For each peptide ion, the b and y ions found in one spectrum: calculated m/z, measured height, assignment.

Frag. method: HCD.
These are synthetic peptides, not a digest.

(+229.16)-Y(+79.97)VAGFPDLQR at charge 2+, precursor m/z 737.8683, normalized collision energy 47
1059.475(8) = b7
1002.537(5) = y9
903.468(6) = y8
847.395(21) = b5
832.431(6) = y7
775.410(4) = y6
700.327(58) = b4
643.305(31) = b3
628.341(18) = y5
572.268(35) = b2
531.289(4) = y4
473.200(79) = b1
416.262(99) = y3
303.178(15) = y2
175.119(100) = y1

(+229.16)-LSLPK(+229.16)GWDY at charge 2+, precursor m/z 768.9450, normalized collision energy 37
1194.636(30) = y8
1107.604(13) = y7
994.520(100) = y6
897.467(7) = y5
678.408(75) = b8++
620.895(12) = b7++
543.370(55) = b3
527.855(12) = b6++
499.344(16) = b5++
430.286(67) = b2
343.254(44) = b1

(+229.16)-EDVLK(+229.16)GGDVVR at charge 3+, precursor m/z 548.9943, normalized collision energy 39
735.932(13) = b10++
686.392(24) = b4
643.885(9) = y10++
636.864(100) = b8++
602.326(7) = y6
586.372(24) = y9++
579.350(2) = b7++
573.308(9) = b3
550.839(2) = b6++
545.304(2) = y5
536.837(7) = y8++
522.329(11) = b5++
480.295(4) = y7++
474.240(24) = b2
373.256(41) = y3
359.213(7) = b1
274.187(2) = y2
175.119(43) = y1

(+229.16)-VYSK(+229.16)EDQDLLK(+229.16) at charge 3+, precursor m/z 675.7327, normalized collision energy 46
960.556(5) = y6
845.529(8) = y5
717.471(13) = y4
712.377(32) = b8++
602.444(44) = y3
590.834(36) = b6++
579.334(26) = b3
533.321(10) = b5++
492.302(47) = b2
489.360(42) = y2
468.800(5) = b4++
376.276(94) = y1
329.239(100) = b1

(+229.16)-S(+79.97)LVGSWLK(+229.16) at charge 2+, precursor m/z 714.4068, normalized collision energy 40
1031.645(11) = y7
918.561(15) = y6
819.493(39) = y5
762.471(11) = y4
675.439(15) = y3
666.343(2) = b4
609.321(7) = b3
489.360(32) = y2
397.169(23) = b1
376.276(100) = y1

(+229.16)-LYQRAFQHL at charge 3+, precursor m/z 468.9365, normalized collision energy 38
1136.641(4) = b7
1062.548(1) = y8
1008.583(4) = b6
861.514(1) = b5
637.354(7) = b8++
634.376(4) = b3
568.824(100) = b7++
544.288(2) = y4
506.318(12) = b2
504.795(36) = b6++
431.261(16) = b5++
395.742(19) = b4++
343.254(19) = b1
269.161(19) = y2
132.102(9) = y1

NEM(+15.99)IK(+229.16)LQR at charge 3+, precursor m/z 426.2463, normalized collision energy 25
581.844(25) = y7++
517.323(100) = y6++
487.781(2) = b6++
443.805(78) = y5++
431.239(5) = b5++
416.262(32) = y3
391.128(13) = b3
387.263(72) = y4++
303.178(16) = y2
244.093(16) = b2
208.634(1) = y3++
175.119(21) = y1

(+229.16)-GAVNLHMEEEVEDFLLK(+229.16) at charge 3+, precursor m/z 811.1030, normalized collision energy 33
1479.778(12) = y10
1350.735(11) = y9
1092.650(19) = y7
993.582(41) = y6
864.539(30) = y5
841.898(47) = b13++
749.512(39) = y4
719.864(29) = b11++
684.424(52) = b5
670.329(100) = b10++
605.808(40) = b9++
602.444(30) = y3
571.340(21) = b4
541.287(53) = b8++
489.360(57) = y2
476.765(21) = b7++
411.245(57) = b6++
376.276(67) = y1

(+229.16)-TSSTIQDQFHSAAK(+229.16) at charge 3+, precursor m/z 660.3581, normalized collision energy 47
1090.558(6) = b8
962.499(26) = b7
847.472(11) = b6
742.441(8) = y5
719.414(34) = b5
606.330(100) = b4
605.382(71) = y4
518.350(40) = y3
505.282(41) = b3
447.313(40) = y2
418.250(23) = b2
376.276(45) = y1
371.724(4) = y5++
331.218(23) = b1

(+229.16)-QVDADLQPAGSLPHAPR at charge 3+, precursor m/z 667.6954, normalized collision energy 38
1002.548(31) = y10
999.531(5) = b7
905.495(11) = y9
871.472(11) = b6
834.458(13) = y8
777.437(3) = y7
758.388(100) = b5
690.405(4) = y6
643.361(11) = b4
577.320(26) = y5
572.324(38) = b3
501.778(1) = y10++
480.268(4) = y4
457.297(14) = b2
358.229(26) = b1
343.209(7) = y3
289.164(3) = y5++
272.172(10) = y2
240.638(3) = y4++
175.119(18) = y1

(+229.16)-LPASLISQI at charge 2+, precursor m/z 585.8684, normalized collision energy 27
1039.635(3) = b8
911.576(25) = b7
824.544(71) = b6
711.460(100) = b5
598.376(21) = b4
511.344(4) = b3
460.277(2) = y4
347.193(19) = y3
343.254(9) = b1
260.160(15) = y2
132.102(2) = y1

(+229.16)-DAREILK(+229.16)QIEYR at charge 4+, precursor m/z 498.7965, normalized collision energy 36
909.530(4) = b11++
710.922(14) = y9++
708.367(8) = y5
646.400(11) = y8++
606.689(10) = b11+++
589.858(12) = y7++
580.309(5) = y4
552.335(41) = b10+++
549.996(100) = y11+++
533.316(9) = y6++
509.320(10) = b9+++
471.626(9) = b8+++
428.940(7) = b7+++
416.234(4) = b2
351.193(4) = b4++
345.197(57) = b1
338.182(41) = y2
286.671(9) = b3++
175.119(16) = y1

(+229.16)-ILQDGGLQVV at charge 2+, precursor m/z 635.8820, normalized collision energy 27
1153.678(2) = b9
1054.609(52) = b8
926.551(40) = b7
813.467(100) = b6
756.445(7) = b5
699.424(9) = b4
584.397(8) = b3
456.338(4) = b2
345.213(6) = y3
343.254(2) = b1
217.155(27) = y2
118.086(3) = y1